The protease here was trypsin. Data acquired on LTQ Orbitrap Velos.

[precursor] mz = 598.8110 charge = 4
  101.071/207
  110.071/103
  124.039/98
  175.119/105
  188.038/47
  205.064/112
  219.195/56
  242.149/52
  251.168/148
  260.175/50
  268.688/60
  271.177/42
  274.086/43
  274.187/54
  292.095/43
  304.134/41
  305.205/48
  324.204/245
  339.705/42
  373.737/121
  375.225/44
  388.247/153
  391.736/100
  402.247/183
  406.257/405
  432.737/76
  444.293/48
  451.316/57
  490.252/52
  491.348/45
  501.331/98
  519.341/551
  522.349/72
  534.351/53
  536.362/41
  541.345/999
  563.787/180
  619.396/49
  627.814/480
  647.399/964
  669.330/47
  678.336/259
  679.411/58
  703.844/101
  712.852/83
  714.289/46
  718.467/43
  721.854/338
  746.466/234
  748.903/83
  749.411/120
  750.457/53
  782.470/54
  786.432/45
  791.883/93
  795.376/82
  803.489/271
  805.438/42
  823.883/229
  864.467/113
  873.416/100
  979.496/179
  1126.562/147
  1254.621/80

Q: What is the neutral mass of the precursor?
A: Taking the proton mass 1.00728 off the m/z and then multiplying by 4 gives 2391.215 Da.

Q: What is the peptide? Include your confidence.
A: (itraq8)-TIQVGM(ox)STGAFDDAHPGIVR
ID confidence: confident, 99%

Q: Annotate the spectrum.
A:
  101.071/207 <imm. Q>
  110.071/103 <imm. H>
  124.039/98 <?>
  175.119/105 <y1>
  188.038/47 <?>
  205.064/112 <int(GM(ox))>
  219.195/56 <?>
  242.149/52 <int(IQ)>
  251.168/148 <?>
  260.175/50 <?>
  268.688/60 <?>
  271.177/42 <y5²⁺>
  274.086/43 <int(GM(ox)S-H2O)>
  274.187/54 <y2>
  292.095/43 <int(GM(ox)S)>
  304.134/41 <int(VGM(ox))>
  305.205/48 <?>
  324.204/245 <?>
  339.705/42 <y6²⁺>
  373.737/121 <?>
  375.225/44 <y7²⁺>
  388.247/153 <?>
  391.736/100 <?>
  402.247/183 <?>
  406.257/405 <b1>
  432.737/76 <y8²⁺>
  444.293/48 <y4>
  451.316/57 <?>
  490.252/52 <y9²⁺>
  491.348/45 <a2>
  501.331/98 <b2-H2O>
  519.341/551 <b2>
  522.349/72 <?>
  534.351/53 <?>
  536.362/41 <?>
  541.345/999 <y5>
  563.787/180 <y10²⁺>
  619.396/49 <?>
  627.814/480 <y12²⁺>
  647.399/964 <b3>
  669.330/47 <y13-H2O²⁺>
  678.336/259 <y13²⁺>
  679.411/58 <?>
  703.844/101 <?>
  712.852/83 <y14-H2O²⁺>
  714.289/46 <?>
  718.467/43 <?>
  721.854/338 <y14²⁺>
  746.466/234 <b4>
  748.903/83 <?>
  749.411/120 <?>
  750.457/53 <?>
  782.470/54 <?>
  786.432/45 <?>
  791.883/93 <y16-CH4SO²⁺>
  795.376/82 <y15²⁺>
  803.489/271 <b5>
  805.438/42 <?>
  823.883/229 <y16²⁺>
  864.467/113 <y8>
  873.416/100 <y17²⁺>
  979.496/179 <y9>
  1126.562/147 <y10>
  1254.621/80 <y12>

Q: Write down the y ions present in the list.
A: y1, y2, y4, y5, y6, y7, y8, y9, y10, y12, y13, y14, y15, y16 and y17.

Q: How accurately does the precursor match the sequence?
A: The error is -0.4 ppm, given a calculated m/z of 598.8113.

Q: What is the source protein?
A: Uncharacterized protein (PHATRDRAFT_44821, B7FVR9), residues 260 to 279.